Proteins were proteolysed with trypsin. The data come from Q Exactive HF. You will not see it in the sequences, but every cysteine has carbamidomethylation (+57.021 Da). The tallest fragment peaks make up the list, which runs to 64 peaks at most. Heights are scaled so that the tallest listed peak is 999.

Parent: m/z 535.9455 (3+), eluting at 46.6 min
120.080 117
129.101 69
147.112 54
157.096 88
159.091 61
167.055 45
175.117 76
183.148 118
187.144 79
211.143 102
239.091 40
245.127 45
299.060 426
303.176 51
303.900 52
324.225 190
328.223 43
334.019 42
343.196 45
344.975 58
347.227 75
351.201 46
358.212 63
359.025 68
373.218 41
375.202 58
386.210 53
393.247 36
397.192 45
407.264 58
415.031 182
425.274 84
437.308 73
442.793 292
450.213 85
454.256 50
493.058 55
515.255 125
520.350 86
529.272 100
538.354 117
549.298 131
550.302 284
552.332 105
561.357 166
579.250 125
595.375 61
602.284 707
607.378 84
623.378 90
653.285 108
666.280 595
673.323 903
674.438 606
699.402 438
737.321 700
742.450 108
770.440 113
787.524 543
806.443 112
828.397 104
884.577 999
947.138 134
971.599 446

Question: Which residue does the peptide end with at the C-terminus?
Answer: Arginine, R.

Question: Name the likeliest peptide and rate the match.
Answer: FPILLDAVASEM[Oxidation]QR [0.99]

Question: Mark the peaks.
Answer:
175.117	y1
303.176	y2
450.213	y3
579.250	y4
666.280	y5
737.321	y6
245.127	b2
358.212	b3
699.402	b6
770.440	b7
386.210	y3-CH4SO
515.255	y4-CH4SO
602.284	y5-CH4SO
673.323	y6-CH4SO
742.450	a7
324.225	int. PIL
437.308	int. PILL
552.332	int. PILLD
120.080	imm(F)